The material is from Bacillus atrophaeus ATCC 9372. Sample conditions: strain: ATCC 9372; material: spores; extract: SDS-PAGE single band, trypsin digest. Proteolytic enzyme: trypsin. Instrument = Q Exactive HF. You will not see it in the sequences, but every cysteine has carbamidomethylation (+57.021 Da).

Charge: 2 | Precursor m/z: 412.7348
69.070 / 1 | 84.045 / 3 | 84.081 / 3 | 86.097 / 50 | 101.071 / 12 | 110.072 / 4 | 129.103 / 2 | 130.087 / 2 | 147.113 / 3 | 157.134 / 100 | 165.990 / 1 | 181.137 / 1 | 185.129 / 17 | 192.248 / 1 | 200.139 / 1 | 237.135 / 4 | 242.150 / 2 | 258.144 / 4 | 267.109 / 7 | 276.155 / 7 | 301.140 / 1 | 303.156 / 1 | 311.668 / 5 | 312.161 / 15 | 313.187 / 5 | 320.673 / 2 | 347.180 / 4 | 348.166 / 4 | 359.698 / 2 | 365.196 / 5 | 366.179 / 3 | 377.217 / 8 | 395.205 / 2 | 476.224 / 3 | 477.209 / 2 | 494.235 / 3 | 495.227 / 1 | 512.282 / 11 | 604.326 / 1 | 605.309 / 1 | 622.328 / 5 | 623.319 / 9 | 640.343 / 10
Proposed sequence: AIQVHEK 99%
Mods: none
Theoretical neutral mass: 823.4552 Da
Explained intensity: 93%
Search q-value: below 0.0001
From protein: Polyribonucleotide nucleotidyltransferase (pnp, A0ABM5LWP3)
Location: 257-263
Stretches of unproven order: V4-H5
Ions assigned: 84.05 = imm(E-H2O); 84.08 = imm(K-NH3); 86.10 = imm(L/I); 101.07 = imm(Q); 110.07 = imm(H); 129.10 = y1-H2O; 130.09 = y1-NH3; 147.11 = y1; 157.13 = a2; 185.13 = b2; 237.14 = VH internal; 242.15 = IQ internal; 258.14 = y2-H2O; 267.11 = HE internal; 276.16 = y2; 311.67 = y5-H2O(2+); 312.16 = y5-NH3(2+); 313.19 = b3; 320.67 = y5(2+); 348.17 = VHE-H2O internal; 365.20 = QVH internal; 366.18 = VHE internal; 377.22 = y6(2+); 395.21 = y3-H2O; 494.24 = QVHE internal; 512.28 = y4; 622.33 = y5-H2O; 623.32 = y5-NH3; 640.34 = y5